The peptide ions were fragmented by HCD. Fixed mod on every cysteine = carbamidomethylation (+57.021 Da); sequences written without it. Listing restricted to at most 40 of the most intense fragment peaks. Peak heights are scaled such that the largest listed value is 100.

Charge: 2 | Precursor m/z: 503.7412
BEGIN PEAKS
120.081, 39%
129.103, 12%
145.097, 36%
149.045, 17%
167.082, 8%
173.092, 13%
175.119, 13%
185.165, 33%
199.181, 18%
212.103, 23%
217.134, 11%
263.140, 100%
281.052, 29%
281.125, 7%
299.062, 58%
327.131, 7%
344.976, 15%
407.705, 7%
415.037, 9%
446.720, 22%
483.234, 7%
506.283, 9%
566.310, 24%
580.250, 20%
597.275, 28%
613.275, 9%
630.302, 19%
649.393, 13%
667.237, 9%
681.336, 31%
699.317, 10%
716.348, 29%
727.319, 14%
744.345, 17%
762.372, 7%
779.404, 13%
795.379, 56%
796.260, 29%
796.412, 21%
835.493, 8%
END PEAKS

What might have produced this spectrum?
GGPNDRFPF
Match confidence: 0.99

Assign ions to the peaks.
263.14 -> y2; 566.31 -> y4; 681.34 -> y5; 795.38 -> y6; 446.72 -> y7(2+); 212.10 -> b3; 597.28 -> b6; 744.35 -> b7; 580.25 -> b6-NH3; 727.32 -> b7-NH3; 716.35 -> a7; 327.13 -> internal PND; 483.23 -> internal PNDR; 630.30 -> internal PNDRF; 120.08 -> imm(F)